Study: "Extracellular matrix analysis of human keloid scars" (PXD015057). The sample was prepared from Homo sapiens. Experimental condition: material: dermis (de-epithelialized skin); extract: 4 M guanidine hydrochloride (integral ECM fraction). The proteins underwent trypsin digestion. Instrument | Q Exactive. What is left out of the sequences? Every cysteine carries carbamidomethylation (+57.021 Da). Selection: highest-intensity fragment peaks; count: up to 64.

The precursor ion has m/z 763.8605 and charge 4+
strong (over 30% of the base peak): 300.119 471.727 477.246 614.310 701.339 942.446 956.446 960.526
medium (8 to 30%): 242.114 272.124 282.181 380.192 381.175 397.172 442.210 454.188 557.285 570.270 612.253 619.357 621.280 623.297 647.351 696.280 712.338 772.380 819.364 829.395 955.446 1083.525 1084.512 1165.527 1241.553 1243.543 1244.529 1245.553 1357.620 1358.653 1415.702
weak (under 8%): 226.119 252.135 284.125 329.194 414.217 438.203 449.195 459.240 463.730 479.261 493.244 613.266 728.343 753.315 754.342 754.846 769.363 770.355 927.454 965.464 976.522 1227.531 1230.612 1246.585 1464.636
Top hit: GLPGPPGAPGPQGFQGPP[Oxidation]GEP[Oxidation]GEP[Oxidation]GASGPMGPR
Certainty: 0.35
Observed mass: 3051.413 Da
Peak identities:
226.119,PGA internal
242.114,P[Oxidation]GA internal
252.135,PGP internal
300.119,P[Oxidation]GE internal
329.194,y3
380.192,PGPQ internal
397.172,PP[Oxidation]GE internal
471.727,y10++
477.246,PGPPGA internal
557.285,y5
614.310,y6
619.357,a8
621.280,y13++
647.351,b8
701.339,y7
772.380,y8
819.364,y17++
829.395,y9
942.446,y10
1230.612,b14
1241.553,y13
1415.702,b16